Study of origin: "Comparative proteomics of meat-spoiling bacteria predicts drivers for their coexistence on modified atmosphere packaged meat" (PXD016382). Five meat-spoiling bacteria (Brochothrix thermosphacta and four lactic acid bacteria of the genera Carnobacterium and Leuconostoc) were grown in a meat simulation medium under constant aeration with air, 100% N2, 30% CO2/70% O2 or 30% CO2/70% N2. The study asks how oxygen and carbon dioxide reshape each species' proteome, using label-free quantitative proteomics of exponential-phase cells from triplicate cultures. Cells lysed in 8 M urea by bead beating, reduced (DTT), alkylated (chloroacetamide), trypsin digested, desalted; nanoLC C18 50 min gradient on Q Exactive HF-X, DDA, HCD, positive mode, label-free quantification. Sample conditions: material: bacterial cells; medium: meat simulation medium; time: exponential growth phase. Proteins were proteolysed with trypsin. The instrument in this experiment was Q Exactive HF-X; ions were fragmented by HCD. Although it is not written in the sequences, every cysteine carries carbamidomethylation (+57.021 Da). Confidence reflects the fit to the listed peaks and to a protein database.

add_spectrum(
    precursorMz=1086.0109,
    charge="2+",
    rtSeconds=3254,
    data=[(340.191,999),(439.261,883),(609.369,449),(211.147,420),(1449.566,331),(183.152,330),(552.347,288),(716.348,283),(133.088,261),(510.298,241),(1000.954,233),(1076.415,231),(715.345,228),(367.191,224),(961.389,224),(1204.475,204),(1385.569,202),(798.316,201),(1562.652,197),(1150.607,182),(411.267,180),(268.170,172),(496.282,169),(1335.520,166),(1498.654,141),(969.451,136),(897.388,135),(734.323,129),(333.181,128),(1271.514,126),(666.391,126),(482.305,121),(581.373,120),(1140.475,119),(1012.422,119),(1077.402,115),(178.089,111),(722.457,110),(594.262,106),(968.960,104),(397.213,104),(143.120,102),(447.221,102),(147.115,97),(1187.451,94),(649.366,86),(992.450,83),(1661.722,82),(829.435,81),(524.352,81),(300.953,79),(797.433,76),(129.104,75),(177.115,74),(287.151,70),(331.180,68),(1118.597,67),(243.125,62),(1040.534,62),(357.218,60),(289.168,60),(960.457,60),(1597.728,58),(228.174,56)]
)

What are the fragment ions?
147.12 y(1) +K; 333.18 y(3) +GE; 447.22 y(4) +N; 594.26 y(5) +M[+15.9949]; 798.32 y(7) +GM[+15.9949]; 961.39 y(8) +Y; 1076.42 y(9) +D; 1204.48 y(10) +Q; 1335.52 y(11) +M; 1449.57 y(12) +N; 1562.65 y(13) +I; 1661.72 y(14) +V; 1000.95 y(17)^2 +PLE; 268.17 b(3) +GIP; 510.30 b(5) +LE; 609.37 b(6) +V; 722.46 b(7) +I; 129.10 y(1)-18; 734.32 y(7)-64; 897.39 y(8)-64; 1012.42 y(9)-64; 1140.48 y(10)-64; 1187.45 y(10)-17; 1271.51 y(11)-64; 1385.57 y(12)-64; 1498.65 y(13)-64; 1597.73 y(14)-64; 968.96 y(17)-64^2; 992.45 y(17)-17^2; 143.12 a(2); 482.31 a(5); 581.37 a(6); 340.19 internal-PLE; 439.26 internal-PLEV; 552.35 internal-PLEVI; 666.39 internal-PLEVIN

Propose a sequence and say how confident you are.
GIPLEVINMQDYGM[+15.9949]M[+15.9949]NGEK (prob. 0.99)

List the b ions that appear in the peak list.
b3, b5, b6 and b7.